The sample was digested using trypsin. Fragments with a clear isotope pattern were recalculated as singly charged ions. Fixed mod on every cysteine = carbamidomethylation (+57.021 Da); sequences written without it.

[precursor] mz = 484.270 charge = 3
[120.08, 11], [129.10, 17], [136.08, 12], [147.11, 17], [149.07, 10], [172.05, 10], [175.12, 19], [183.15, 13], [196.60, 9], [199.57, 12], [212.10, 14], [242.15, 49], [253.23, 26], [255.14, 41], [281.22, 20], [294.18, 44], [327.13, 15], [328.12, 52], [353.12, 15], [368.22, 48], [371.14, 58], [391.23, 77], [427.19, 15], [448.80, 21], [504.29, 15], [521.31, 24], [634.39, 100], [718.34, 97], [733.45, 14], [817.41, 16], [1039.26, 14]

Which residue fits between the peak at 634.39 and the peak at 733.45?
They sit 99.06 apart, and that matches valine (V) (residue mass 99.07).

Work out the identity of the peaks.
y1 at 147.11 | y2 at 294.18 | y4 at 521.31 | y5 at 634.39 | y6 at 733.45 | b3 at 391.23 | b6 at 718.34 | b7 at 817.41 | y1-H2O at 129.10 | y4-NH3 at 504.29 | internal-LQ at 242.15 | F immonium at 120.08 | Y immonium at 136.08

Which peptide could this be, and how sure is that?
KYVPDDVLQVFK
Assignment confidence: 0.99